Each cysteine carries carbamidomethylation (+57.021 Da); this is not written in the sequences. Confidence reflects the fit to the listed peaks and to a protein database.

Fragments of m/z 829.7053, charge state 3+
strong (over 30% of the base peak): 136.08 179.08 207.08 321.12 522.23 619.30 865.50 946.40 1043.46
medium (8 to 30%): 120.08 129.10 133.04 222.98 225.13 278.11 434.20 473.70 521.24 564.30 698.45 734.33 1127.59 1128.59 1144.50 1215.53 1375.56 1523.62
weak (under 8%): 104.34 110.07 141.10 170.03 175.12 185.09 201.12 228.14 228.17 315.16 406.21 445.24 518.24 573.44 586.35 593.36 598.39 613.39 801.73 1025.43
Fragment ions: 175.12 is y1 +R, 619.30 is y5, 734.33 is y6 +D, 946.40 is y8 +PD, 473.70 is y8²⁺, 1043.46 is y9 +P, 522.23 is y9²⁺, 1144.50 is y10 +T, 1215.53 is y11 +A, 1375.56 is y12 +C, 207.08 is b1 +[Carbamyl]-Y, 321.12 is b2 +N, 434.20 is b3 +L, 521.24 is b4 +S, 1025.43 is y9-H2O, 179.08 is a1, 406.21 is a3, 185.09 is internal-SP, 201.12 is internal-LS, 228.14 is internal-NL, 315.16 is internal-NLS, 445.24 is internal-PSIF, 120.08 is F immonium, 133.04 is C(cam) immonium, 136.08 is Y immonium
Peptide candidates:
* [Carbamyl]-YNLSPSIFFCATPPDDGNLCR	99%
Modified residues: carbamylation on the N-terminus; Calculated monoisotopic mass: 2486.0995 Da; Error: -2.2 ppm; Bonds covered: 12 of 20; Source protein: Sorbitol dehydrogenase (SORD, Q00796); Residues: 111-131; Protein's organism: Homo sapiens

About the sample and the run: Sample origin: Homo sapiens. Protease: trypsin. Which fragmentation method? HCD.